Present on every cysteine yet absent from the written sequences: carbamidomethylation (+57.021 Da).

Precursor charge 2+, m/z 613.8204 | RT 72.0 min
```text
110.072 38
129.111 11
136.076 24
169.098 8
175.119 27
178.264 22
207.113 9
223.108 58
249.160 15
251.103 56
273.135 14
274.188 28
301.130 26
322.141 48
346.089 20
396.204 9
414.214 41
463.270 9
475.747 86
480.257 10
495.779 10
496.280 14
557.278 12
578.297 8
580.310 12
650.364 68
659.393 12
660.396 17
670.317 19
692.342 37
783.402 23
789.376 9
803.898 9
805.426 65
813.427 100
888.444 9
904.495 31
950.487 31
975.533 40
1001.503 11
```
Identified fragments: 175.119 -> y(1), 480.257 -> y(4), 650.364 -> y(6), 813.427 -> y(7), 950.487 -> y(8), 475.747 -> y(8)^2, 557.278 -> y(9)^2, 414.214 -> b(3), 396.204 -> b(3)-18, 249.160 -> a(2), 273.135 -> int. YH-28, 301.130 -> int. YH, 110.072 -> Imm-H, 136.076 -> Imm-Y
Candidate sequences:
1. LYHYGLAYAR (99%)
Modified residues: none; Formula: C59H83N15O14; Error: +1.5 ppm; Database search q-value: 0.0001; Protein: Transcriptional regulator protein, IclR family (RHE_PE00298, Q2K0T8); Taxon: Rhizobium etli

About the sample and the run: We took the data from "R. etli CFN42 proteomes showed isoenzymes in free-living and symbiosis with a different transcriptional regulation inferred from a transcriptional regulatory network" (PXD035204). This sample is of Rhizobium etli CFN 42 origin. Digestion of the proteins employed trypsin. Acquisition: HCD on LTQ.